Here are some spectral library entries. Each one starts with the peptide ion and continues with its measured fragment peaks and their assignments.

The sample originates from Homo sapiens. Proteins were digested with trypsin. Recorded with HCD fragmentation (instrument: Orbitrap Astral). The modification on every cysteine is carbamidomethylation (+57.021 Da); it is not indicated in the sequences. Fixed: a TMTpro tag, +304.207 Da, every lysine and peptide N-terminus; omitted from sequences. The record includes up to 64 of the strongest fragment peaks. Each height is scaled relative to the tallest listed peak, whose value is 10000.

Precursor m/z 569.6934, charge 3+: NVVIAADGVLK
120.081:279 143.081:595 [internal AA] 175.119:369
185.129:425 [internal IA] 213.159:225 [internal VI] 226.118:387
230.170:946 233.178:283 244.093:561 [internal ADG]
244.129:246 248.193:283 258.108:331 [internal AAD]
272.087:235 297.154:267 298.181:226
305.214:658 [intact tag] 309.200:3511 315.129:855 [internal AADG]
315.164:406 322.241:238 338.175:259
365.742:4673 368.194:351 371.195:402
388.289:411 401.261:2296 403.159:241
404.285:543 418.296:249 419.256:999 [b1]
424.234:293 450.322:380 451.319:5352 [y1]
490.329:643 [a2] 517.325:443 518.325:5181 [b2]
542.579:267 564.403:6807 [y2] 572.337:303
573.330:271 589.399:544 [a3] 598.388:276
616.388:462 617.392:10000 [b3] 663.470:605 [y3]
673.329:270 680.827:298 690.337:283
701.924:245 702.490:258 713.435:325
720.492:903 [y4] 729.479:226 730.475:2903 [b4]
745.061:294 764.461:557 801.511:839 [b5]
810.165:407 867.459:295 872.553:258 [b6]
902.200:281 987.583:252 [b7] 1044.593:1155 [b8]
1090.379:366
How sure: secure, 99%

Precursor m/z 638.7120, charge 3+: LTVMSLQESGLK
110.071:3376 120.081:4470 136.075:1111
147.112:974 173.128:1681 [internal TV-CO] 181.061:919
201.122:2054 [internal TV] 230.115:1364 [internal QE-CO] 233.180:1098
241.081:929 242.150:1018 [internal LQ] 258.107:1610 [internal QE]
266.126:892 305.213:1848 [intact tag] 310.103:1115
323.227:1354 344.220:1218 375.233:962
388.286:1678 409.742:1605 418.301:2019 [b1]
418.745:1797 450.318:1676 451.319:10000 [y1]
452.285:1417 465.787:1669 470.226:1375
474.276:1097 [y6-H2O++] 475.320:873 480.778:900
501.335:1195 [b2-H2O] 519.347:5356 [b2] 522.356:2043
525.289:867 537.347:837 564.402:1281 [y2]
579.282:923 591.857:1326 597.302:1058
600.400:1440 [b3-H2O] 617.415:889 618.414:9531 [b3]
621.427:2683 [y3] 679.005:1439 705.441:1158
706.464:1831 708.456:5225 [y4] 748.378:2001
749.455:5376 [b4] 771.718:872 799.430:938
818.471:5459 [b5-H2O] 836.483:8281 [b5] 856.751:3247
882.772:1035 895.450:885 917.598:1436
931.574:1583 942.745:837 949.571:1326 [b6]
955.970:967 996.915:1389 1112.064:2455
1287.321:1508
How sure: secure, 99%

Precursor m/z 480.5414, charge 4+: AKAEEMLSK
110.071:1371 120.080:812 136.075:1588
217.139:784 230.119:873 232.176:634
258.658:589 272.163:841 305.216:2413 [intact tag]
323.224:1970 338.165:788 348.260:575 [a1]
357.166:717 362.234:696 376.250:754 [b1]
385.171:758 395.213:638 400.751:788
404.780:3196 [b2++] 426.301:992 439.247:650
440.302:1851 [b3++] 451.320:3655 [y1] 461.025:994
467.295:706 467.945:812 498.790:762
503.210:742 504.318:905 504.819:4504 [b4++]
505.327:1255 524.857:806 537.353:602
538.352:7563 [y2] 540.818:573 548.337:751
555.342:5547 556.848:583 562.313:602
568.847:2196 569.339:10000 [b5++] 577.309:716
592.974:829 598.591:894 600.766:786
611.855:612 619.335:2417 621.369:616
628.087:770 633.429:902 [y3-H2O] 634.860:5664 [b6++]
649.857:884 649.892:652 651.430:1025 [y3]
684.306:757 691.409:673 [b7++] 708.919:1404
710.404:1346 718.403:578 829.428:771
925.549:1055 962.541:601 977.533:1042
983.557:778
How sure: secure, 99%

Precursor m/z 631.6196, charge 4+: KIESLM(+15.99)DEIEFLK
120.080:5464 [immonium F] 212.103:1500 215.139:442
230.169:919 233.167:1555 245.076:801 [internal DE]
249.122:477 263.070:694 [internal M(+15.99)D] 282.703:498 [y2++]
299.134:456 350.225:368 369.260:952 [b1++]
376.153:384 [internal LM(+15.99)D] 434.781:427 450.316:413
451.318:10000 [y1] 459.945:629 489.823:449
490.322:1364 [b3++] 502.956:407 518.301:400
522.353:858 524.834:396 [b4-H2O++] 525.192:433
533.839:4177 [b4++] 564.401:3774 [y2] 576.381:859
581.373:1098 [b5-H2O++] 589.381:364 590.383:4587 [b5++]
595.244:356 613.254:878 622.831:681
633.390:874 636.373:528 649.407:457
650.416:670 663.417:399 663.900:3201 [b6++]
688.911:404 689.417:1945 691.714:415
711.468:2186 [y3] 721.410:3311 [b7++] 721.451:1735
721.922:679 744.927:471 753.933:1761
771.930:1360 776.929:845 [b8-H2O++] 785.433:871
785.935:5747 [b8++] 810.485:799 828.477:637
833.470:1089 [b9-H2O++] 840.516:2629 [y4] 842.478:1470 [b9++]
874.996:1001 875.452:364 892.995:360
897.988:379 [b10-H2O++] 906.991:2634 [b10++] 980.545:512 [b11++]
1051.572:467
How sure: secure, 99%

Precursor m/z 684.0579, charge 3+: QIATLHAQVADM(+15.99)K
110.071:10000 [immonium H] 209.103:2767 230.169:1729
254.116:1569 305.212:6279 [intact tag] 320.156:1519
323.223:2612 345.727:2401 358.231:2520
360.227:1417 367.103:1582 404.284:2807
407.259:1896 416.214:2320 419.217:1487
433.273:3784 [b1] 451.317:5718 [y1] 458.263:3907
476.291:1263 [b6-NH3++] 484.795:2493 [b6++] 485.298:2709 [b6++ isotope]
505.326:1449 506.319:1744 518.356:1348 [a2]
520.312:5094 [b7++] 528.826:3382 546.356:1777 [b2]
555.633:2792 584.348:1913 [b8++] 584.858:2287
595.788:1575 597.335:1332 608.308:2009
611.349:1639 611.681:2102 645.842:2455
649.385:2218 [y3-CH4SO] 675.349:1584 681.030:1600
700.433:4443 [b4-H2O] 713.377:2311 [y3] 718.457:1835
720.419:2565 [y4-CH4SO] 732.886:1541 742.912:1384
751.408:1320 776.400:1348 780.456:1477
785.419:1877 798.931:1798 817.155:4192
831.532:5785 [b5] 879.938:2305 895.233:1364
915.938:2221 916.501:1900 929.924:2147
948.019:1444 1097.534:1767 1155.062:1381
1206.706:1802 1211.648:1731 1332.745:1688 [y9]
1468.814:2152
How sure: secure, 99%

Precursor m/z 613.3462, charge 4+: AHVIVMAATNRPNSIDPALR
110.071:1853 [immonium H] 169.096:268 [internal PA] 175.118:1584 [y1]
203.122:478 213.160:310 [internal VI] 230.169:350
243.161:1194 257.158:5889 [b2++] 271.177:463 [y2-NH3]
284.698:228 292.695:558 305.212:313 [intact tag]
306.691:4631 [b3++] 348.256:233 [a1] 349.238:659
363.235:2058 [b4++] 375.246:251 376.251:1741 [b1]
399.273:242 412.767:651 [b5++] 418.298:817
438.281:389 [y4-H2O] 439.265:428 [y4-NH3] 456.292:10000 [y4]
485.315:887 [a2] 512.308:349 513.310:4456 [b2]
534.265:250 540.307:303 570.311:237
584.384:345 [a3] 603.697:285 609.840:493
628.602:251 639.401:344 677.364:617 [y12++]
710.900:760 712.883:280 [y13++] 713.388:327 [y13++ isotope]
739.397:338 [y14-H2O++] 748.401:1346 [y14++] 750.146:277
809.490:254 813.921:616 [y15++] 838.989:252
839.483:495 840.988:524 841.487:638
841.995:891 842.481:903 855.947:277
863.452:1320 [y16++] 863.955:1715 [y16++ isotope] 898.438:361
920.000:767 [y17++] 969.472:454 982.536:230 [y9]
1040.509:923 1171.550:1219 1263.674:268
1270.622:2133 1383.708:484 1525.840:263
1528.841:250
How sure: secure, 99%